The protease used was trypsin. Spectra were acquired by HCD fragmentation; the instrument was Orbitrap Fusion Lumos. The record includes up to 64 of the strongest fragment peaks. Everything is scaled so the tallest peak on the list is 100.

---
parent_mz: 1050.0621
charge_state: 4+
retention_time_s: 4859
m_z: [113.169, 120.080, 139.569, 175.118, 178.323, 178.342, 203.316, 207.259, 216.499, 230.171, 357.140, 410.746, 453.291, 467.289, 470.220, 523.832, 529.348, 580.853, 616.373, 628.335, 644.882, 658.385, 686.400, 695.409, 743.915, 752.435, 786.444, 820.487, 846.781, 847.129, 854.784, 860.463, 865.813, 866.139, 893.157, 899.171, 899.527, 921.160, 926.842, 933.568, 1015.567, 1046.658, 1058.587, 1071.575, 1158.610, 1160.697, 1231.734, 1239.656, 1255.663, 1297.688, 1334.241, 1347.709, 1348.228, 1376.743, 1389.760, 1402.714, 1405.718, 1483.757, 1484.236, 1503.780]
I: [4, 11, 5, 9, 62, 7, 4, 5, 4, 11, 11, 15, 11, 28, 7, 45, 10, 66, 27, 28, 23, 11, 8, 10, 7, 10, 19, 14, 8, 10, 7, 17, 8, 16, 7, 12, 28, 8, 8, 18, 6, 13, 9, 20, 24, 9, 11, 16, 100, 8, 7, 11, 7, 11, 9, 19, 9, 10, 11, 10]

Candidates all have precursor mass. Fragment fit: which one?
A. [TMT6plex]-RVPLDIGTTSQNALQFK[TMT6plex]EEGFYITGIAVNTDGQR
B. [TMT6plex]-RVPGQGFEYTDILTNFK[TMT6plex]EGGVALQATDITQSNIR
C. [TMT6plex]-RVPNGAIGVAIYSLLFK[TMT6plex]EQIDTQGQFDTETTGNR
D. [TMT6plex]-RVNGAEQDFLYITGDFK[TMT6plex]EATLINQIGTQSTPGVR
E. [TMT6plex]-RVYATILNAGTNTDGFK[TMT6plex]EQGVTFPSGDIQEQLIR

Candidate E: [TMT6plex]-RVYATILNAGTNTDGFK[TMT6plex]EQGVTFPSGDIQEQLIR. For the b and y ions, the match counts are 1 for A, 1 for B, 1 for C, 3 for D and 30 for E.

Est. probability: 99%
Explained peaks:
y1: 175.118
y4: 529.348
y5: 658.385
y6: 786.444
y7: 899.527
y9: 1071.575
y10: 1158.610
y11: 1255.663
y11(2+): 628.335
y12: 1402.714
y13: 1503.780
y20(2+): 1239.656
y25(2+): 1483.757
b5: 820.487
b5(2+): 410.746
b6: 933.568
b6(2+): 467.289
b7: 1046.658
b7(2+): 523.832
b8: 1160.697
b8(2+): 580.853
b9: 1231.734
b9(2+): 616.373
b10(2+): 644.882
b11(2+): 695.409
b12(2+): 752.435
b14(2+): 860.463
b19(3+): 846.781
b20(3+): 865.813
b21(2+): 1347.709
b11-H2O(2+): 686.400
b12-NH3(2+): 743.915
b22-NH3(2+): 1389.760
internal PSGD: 357.140
imm. F: 120.080
whole tag: 230.171